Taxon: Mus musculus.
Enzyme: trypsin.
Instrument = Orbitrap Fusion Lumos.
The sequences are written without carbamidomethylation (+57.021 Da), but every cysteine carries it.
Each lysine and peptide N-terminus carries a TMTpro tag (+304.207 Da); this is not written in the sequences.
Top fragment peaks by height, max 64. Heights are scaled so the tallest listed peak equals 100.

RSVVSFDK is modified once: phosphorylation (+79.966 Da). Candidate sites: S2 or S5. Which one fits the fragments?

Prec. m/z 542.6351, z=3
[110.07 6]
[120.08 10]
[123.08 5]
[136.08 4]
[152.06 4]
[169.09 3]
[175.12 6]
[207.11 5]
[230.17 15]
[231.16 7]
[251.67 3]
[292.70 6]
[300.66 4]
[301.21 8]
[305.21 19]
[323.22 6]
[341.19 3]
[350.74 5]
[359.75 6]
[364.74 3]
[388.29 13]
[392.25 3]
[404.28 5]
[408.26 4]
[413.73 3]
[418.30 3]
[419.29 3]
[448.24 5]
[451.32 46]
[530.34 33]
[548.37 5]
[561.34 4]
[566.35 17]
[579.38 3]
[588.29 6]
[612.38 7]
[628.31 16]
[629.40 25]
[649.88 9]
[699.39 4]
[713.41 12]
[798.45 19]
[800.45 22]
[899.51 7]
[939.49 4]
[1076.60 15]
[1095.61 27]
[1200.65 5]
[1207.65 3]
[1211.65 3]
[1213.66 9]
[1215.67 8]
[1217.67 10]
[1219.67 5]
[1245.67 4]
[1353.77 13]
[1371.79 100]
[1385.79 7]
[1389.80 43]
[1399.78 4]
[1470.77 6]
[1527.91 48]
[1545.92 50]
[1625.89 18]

The modification is on S2: RS[+79.9663]VVSFDK. Ion(s) b2 at 628.31, y4 at 800.45 and y5 at 899.51: match for S2, no match for S5.

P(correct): 99%
Interpreted peaks: 451.32: y1; 566.35: y2; 713.41: y3; 800.45: y4; 899.51: y5; 231.16: b1^2; 628.31: b2; 413.73: b4^2; 588.29: b7^2; 530.34: b2-H3PO4; 629.40: b3-H3PO4; 364.74: b4-H3PO4^2; 408.26: b5-H3PO4^2; 448.24: b5-H2O^2; 699.39: a3; 1625.89: prec; 120.08: imm(F); 305.21: cleaved tag